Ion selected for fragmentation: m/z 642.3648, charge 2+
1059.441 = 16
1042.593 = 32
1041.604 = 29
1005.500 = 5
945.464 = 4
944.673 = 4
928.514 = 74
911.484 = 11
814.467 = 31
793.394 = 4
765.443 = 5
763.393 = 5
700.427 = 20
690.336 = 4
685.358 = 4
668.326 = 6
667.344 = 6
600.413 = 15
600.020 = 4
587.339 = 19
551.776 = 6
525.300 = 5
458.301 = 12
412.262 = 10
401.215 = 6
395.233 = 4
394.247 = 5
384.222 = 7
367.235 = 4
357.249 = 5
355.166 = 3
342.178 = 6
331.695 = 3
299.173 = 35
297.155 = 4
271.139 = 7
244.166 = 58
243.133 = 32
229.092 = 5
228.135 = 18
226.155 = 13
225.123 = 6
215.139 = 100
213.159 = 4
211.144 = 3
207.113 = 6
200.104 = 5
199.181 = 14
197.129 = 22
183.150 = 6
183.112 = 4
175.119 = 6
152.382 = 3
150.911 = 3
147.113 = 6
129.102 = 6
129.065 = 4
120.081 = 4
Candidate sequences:
#1 EILNNLETLPK [secure, 99%]
Modified residues: none | Formula: C57H98N14O19 | Explained intensity: 62% | Organism: Trichoplusia ni | Measured neutral mass: 1282.715 Da | Order not shown by the fragments: E1-I2
Annotated peaks: y1 = 147.113, y2 = 244.166, y3 = 357.249, y4 = 458.301, y5 = 587.339, y6 = 700.427, y7 = 814.467, y8 = 928.514, y9 = 1041.604, b2 = 243.133, y1-H2O = 129.102, y2-H2O = 226.155, y8-NH3 = 911.484, b2-H2O = 225.123, a2 = 215.139, internal LP-CO = 183.150, internal LP = 211.144, internal LN = 228.135, internal NN = 229.092, internal LNN = 342.178

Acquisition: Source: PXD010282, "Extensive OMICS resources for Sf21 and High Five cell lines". Species listed for the study: Spodoptera frugiperda and Trichoplusia ni. The sample: strain: High Five; material: cells; extract: tryptic peptides, high pH reversed-phase prefractionated; method: MaxQuant Andromeda peak list, HCD FTMS. The sample was digested using trypsin. Charge deconvolution was applied to those fragments whose charge was readable.